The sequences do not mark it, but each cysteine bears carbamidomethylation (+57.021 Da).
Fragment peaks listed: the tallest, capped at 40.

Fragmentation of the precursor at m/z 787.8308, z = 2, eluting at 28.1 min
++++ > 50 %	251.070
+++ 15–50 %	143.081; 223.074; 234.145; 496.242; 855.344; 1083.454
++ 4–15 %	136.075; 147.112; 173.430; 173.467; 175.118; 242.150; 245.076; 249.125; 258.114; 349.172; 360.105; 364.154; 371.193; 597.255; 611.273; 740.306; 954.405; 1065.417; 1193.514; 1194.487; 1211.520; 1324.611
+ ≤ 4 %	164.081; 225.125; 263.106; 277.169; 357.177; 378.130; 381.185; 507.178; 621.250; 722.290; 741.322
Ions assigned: {"147.11": "y1 +K", "234.15": "y2 +S", "349.17": "y3 +D", "496.24": "y4 +F", "611.27": "y5 +D", "740.31": "y6 +E", "855.34": "y7 +D", "954.41": "y8 +V", "1083.45": "y9 +E", "1211.52": "y10 +Q", "1324.61": "y11 +I", "251.07": "b2 +SM(diox)", "364.15": "b3 +I", "621.25": "b5 +QE", "722.29": "y6-H2O", "1065.42": "y9-H2O", "1193.51": "y10-H2O", "1194.49": "y10-NH3", "597.26": "y10-H2O++", "223.07": "a2", "242.15": "int. IQ", "245.08": "int. DE", "357.18": "int. QEV", "360.11": "int. DED", "371.19": "int. IQE", "378.13": "int. DFD"}
Best candidate: SM(diox)IQEVDEDFDSK
Est. probability: 85%
Could also be: -
Error: +1.1 ppm; Bond coverage: 11 of 12; Protein match: EF-hand domain-containing protein D2 (Efhd2, Q9D8Y0); Observed mass: 1573.647 Da

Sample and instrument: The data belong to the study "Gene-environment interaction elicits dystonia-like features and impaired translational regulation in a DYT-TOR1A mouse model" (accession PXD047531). The sample was taken from Mus musculus. The protein sample was treated with trypsin for digestion. Acquisition: HCD on Orbitrap Fusion.